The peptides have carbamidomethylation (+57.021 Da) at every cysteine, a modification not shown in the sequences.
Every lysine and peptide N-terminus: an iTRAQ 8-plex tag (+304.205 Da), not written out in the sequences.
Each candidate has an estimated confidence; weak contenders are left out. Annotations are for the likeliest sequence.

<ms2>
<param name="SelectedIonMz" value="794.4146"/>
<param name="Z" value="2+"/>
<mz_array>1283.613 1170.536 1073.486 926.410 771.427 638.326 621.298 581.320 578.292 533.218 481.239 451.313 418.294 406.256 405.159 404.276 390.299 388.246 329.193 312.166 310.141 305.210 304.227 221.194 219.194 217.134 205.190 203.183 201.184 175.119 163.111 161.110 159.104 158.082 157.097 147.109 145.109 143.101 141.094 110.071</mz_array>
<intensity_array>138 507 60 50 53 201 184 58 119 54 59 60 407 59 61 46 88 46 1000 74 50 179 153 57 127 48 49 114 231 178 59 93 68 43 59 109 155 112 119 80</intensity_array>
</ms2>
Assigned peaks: 175.119 y1 +R | 329.193 y3 +GP | 638.326 y6 +PPD | 926.410 y8 +CQ | 1073.486 y9 +F | 1170.536 y10 +P | 418.294 b1 +L | 312.166 y3-NH3 | 621.298 y6-NH3 | 390.299 a1 | 310.141 int. PPD | 405.159 int. PFC | 533.218 int. PFCQ | 305.210 intact tag
Ranked matches:
  LPFCQPPDGPR: very high, 99%
Elemental formula: C64[13C]7H110N19[15N]O19S | Mass error: -2.2 ppm | Intensity explained: 57% | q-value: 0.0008 | Precursor neutral mass: 1586.815 Da | Residues the ladder does not order: C4-Q5, P6-D8, G9-P10

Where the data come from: Organism(s): Phaeodactylum tricornutum. Enzyme used for proteolysis: trypsin. MS used: LTQ Orbitrap Velos.